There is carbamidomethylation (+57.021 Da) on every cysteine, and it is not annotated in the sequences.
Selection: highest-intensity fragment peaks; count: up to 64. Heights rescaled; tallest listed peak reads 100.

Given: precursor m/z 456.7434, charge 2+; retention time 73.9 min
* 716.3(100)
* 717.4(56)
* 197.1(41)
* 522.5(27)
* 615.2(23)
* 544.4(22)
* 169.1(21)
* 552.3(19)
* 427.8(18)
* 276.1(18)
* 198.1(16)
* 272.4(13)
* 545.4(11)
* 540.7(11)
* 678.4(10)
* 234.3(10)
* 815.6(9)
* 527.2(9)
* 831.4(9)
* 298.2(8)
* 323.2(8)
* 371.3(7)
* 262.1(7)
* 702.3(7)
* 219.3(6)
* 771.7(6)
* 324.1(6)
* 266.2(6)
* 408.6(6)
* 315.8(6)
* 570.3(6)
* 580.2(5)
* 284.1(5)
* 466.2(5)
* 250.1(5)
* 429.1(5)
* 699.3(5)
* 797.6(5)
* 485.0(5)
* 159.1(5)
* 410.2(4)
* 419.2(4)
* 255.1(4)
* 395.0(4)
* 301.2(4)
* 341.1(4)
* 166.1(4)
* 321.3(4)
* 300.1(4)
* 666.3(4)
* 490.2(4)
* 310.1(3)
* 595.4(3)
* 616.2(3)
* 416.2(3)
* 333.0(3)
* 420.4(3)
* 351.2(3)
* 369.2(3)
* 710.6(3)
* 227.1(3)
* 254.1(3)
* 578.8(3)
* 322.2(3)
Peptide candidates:
* PVTAPENGK: firm
Mods: none
Theoretical neutral mass: 911.4712 Da
Mass error: +1.1 ppm
Share of listed intensity explained: 49%
Bond coverage: 6 of 8
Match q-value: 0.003
From protein: Complement factor H (CFH, P08603)
Position in protein: 148-156
Observed mass: 911.472 Da
Specificity: one end was not made by the enzyme
Residues the ladder does not order: N7-K9
Identified fragments: 169.1 -> a(2), 197.1 -> b(2), 298.2 -> b(3), 301.2 -> y(3)-17, 351.2 -> b(4)-18, 369.2 -> b(4), 429.1 -> y(4)-18, 466.2 -> b(5), 527.2 -> y(5)-17, 544.4 -> y(5), 595.4 -> b(6), 615.2 -> y(6), 616.2 -> y(6) M+1, 699.3 -> y(7)-17, 716.3 -> y(7), 717.4 -> y(7) M+1, 815.6 -> y(8)

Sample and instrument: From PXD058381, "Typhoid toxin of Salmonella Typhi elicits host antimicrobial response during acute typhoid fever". The sample material stems from Homo sapiens. The sample: material: blood plasma, immunodepleted of 14 abundant proteins. Peptides were produced with trypsin as the protease. MS instrument: LTQ Orbitrap Elite | fragmentation: CID. Fragment masses are of low resolution, good to about 0.5 m/z.